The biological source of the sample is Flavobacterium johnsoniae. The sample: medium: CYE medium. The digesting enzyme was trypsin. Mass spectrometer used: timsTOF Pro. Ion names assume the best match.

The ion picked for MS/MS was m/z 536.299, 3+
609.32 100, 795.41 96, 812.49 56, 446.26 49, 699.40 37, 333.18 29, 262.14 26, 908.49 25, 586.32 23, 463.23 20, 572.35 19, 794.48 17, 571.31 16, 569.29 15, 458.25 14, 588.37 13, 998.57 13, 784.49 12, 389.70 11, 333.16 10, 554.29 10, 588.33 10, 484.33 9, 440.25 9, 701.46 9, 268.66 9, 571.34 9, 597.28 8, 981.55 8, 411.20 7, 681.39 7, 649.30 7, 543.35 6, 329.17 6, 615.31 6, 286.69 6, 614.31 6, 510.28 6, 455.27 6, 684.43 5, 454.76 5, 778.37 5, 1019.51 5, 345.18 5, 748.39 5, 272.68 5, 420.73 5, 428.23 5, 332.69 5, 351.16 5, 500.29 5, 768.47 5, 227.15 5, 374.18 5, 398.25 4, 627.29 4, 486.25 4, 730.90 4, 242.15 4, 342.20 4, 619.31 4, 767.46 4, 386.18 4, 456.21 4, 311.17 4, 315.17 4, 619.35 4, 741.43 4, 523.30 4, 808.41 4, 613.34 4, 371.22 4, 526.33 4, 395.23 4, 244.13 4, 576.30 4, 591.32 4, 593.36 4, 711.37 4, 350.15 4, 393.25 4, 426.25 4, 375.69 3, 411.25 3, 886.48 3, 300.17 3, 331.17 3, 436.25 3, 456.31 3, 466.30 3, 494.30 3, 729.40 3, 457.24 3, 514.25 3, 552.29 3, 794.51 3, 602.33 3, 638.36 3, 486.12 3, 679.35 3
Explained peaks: 262.14 is y2 +DK; 333.18 is y3 +A; 446.26 is y4 +L; 609.32 is y5 +Y; 795.41 is y6 +W; 908.49 is y7 +L; 458.25 is b4; 571.34 is b5 +L; 699.40 is b6 +Q; 812.49 is b7 +L; 998.57 is b8 +W; 730.90 is b12++; 244.13 is y2-H2O; 315.17 is y3-H2O; 591.32 is y5-H2O; 778.37 is y6-NH3; 389.70 is y6-NH3++; 1019.51 is y8-NH3; 440.25 is b4-H2O; 681.39 is b6-H2O; 794.48 is b7-H2O; 981.55 is b8-NH3; 543.35 is a5; 784.49 is a7; 242.15 is internal-LQ; 300.17 is internal-LW; 345.18 is internal-KTD; 428.23 is internal-QLW; 463.23 is internal-LWY
Peptide candidates:
1) IKTDLQLWYLADK, 0.99
Elemental formula: C76H119N17O21 | Calculated mass: 1605.8766 Da | Backbone bonds with an ion: 9 of 12 | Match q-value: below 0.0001 | Observed mass: 1605.875 Da | Residues whose order the peaks leave open: I1-D4